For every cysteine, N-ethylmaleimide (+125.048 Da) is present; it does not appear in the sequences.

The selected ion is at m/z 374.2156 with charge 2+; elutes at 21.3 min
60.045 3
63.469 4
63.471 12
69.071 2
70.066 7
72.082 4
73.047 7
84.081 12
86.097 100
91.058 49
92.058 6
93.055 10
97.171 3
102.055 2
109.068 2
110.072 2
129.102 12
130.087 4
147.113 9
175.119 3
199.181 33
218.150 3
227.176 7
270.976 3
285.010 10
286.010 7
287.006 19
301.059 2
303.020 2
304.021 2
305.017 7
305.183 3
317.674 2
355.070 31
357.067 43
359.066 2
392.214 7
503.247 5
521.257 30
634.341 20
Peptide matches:
* ILESSAK - 0.99
PTMs: none | Chemical formula: C32H58N8O12 | Calculated monoisotopic mass: 746.4174 Da | Mass error: -1.0 ppm | Backbone bonds with an ion: 6 of 6 | From protein: Not1, isoform H (Not1, A0A0B4LEZ3) | Position in protein: 1307-1313 | Measured neutral mass: 746.417 Da | Residues whose order the peaks leave open: none
Fragment matches:
60.045 → immonium S
84.081 → immonium K-NH3
86.097 → immonium L/I
102.055 → immonium E
129.102 → y1-H2O
130.087 → y1-NH3
147.113 → y1
199.181 → a2
218.150 → y2
227.176 → b2
305.183 → y3
317.674 → y6²⁺
392.214 → y4
503.247 → y5-H2O
521.257 → y5
634.341 → y6

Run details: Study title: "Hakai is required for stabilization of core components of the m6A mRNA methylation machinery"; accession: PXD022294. Sample origin: Drosophila melanogaster. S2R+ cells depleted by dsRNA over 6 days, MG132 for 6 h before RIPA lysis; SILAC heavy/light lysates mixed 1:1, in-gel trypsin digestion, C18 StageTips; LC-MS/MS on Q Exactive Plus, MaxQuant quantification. Sample details: strain: S2R+; material: cells; genotype: control knockdown (lacZ dsRNA). Digested with trypsin. Acquisition: HCD on Q Exactive Plus.